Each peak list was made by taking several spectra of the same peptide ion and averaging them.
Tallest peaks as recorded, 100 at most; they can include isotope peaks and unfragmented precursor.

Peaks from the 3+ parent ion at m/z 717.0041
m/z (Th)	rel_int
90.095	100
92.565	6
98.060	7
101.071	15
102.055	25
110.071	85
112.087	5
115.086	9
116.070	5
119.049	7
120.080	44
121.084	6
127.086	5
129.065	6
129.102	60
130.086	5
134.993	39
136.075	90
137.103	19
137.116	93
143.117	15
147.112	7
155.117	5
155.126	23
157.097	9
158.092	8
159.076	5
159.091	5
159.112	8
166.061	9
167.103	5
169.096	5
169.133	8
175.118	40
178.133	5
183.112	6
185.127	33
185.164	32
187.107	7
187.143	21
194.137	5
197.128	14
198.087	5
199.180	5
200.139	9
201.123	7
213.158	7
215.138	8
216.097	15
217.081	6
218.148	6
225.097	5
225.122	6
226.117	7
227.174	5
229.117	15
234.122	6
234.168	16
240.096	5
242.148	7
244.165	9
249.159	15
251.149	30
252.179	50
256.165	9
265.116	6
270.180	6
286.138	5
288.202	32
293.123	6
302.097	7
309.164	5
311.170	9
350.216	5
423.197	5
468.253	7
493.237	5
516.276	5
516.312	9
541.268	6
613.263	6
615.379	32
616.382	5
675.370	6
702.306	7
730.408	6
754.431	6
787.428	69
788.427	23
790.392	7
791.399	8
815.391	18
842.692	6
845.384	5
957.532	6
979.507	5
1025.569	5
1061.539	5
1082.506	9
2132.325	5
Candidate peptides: {"LHVHDENN[Deamidated]ECGIGDVVEIR": "95%"}
Modifications: deamidation on N8
Matched intensity: 26%
Protein: Small ribosomal subunit protein uS17 (rpsQ, P0AG63)
Residues whose order the peaks leave open: L1-H2, H4-N7, N8-C10, G11-I12, V16-E17
Marked peaks: immonium E 102.06 | immonium H 110.07 | immonium R-NH3 112.09 | y1-NH3 158.09 | y1 175.12 | b2 251.15 | int. IGD 286.14 | y2 288.20 | b3 350.22 | b7^2 423.20 | y4 516.31 | y5 615.38 | y5 13C 616.38 | y6 730.41 | y7 787.43 | y7 13C 788.43 | b7 845.38 | y9 957.53

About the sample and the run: This one is from Escherichia coli. The technique used to fragment the peptides was HCD.